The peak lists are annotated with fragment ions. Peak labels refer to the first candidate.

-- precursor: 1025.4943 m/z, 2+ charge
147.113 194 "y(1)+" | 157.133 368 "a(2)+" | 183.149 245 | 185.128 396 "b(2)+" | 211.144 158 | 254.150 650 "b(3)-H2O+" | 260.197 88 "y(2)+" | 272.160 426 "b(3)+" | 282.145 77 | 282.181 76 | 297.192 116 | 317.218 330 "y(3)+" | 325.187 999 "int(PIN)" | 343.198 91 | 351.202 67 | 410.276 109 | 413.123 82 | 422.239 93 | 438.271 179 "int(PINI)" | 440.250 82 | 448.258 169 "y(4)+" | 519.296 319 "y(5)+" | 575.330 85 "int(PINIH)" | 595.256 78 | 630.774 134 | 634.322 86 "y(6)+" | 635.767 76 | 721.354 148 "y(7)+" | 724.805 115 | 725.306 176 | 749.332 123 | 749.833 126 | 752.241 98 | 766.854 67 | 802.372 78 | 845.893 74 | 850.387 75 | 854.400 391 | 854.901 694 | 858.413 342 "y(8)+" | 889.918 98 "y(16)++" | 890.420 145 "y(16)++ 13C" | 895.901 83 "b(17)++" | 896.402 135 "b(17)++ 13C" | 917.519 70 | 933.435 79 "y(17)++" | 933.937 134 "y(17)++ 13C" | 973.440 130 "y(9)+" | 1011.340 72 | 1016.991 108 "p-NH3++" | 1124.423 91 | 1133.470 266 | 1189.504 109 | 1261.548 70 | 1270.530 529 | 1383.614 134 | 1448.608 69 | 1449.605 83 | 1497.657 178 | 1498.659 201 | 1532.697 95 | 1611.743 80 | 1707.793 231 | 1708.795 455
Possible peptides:
* ALSGPINIHC[Propionamide]DHSDAMGIK (confidence 55%)
* something unlisted (confidence 45%)
Measured neutral mass: 2048.974 Da

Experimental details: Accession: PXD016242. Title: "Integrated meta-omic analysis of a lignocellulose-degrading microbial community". Peptides were generated by digestion with trypsin. Setup: Q Exactive, HCD.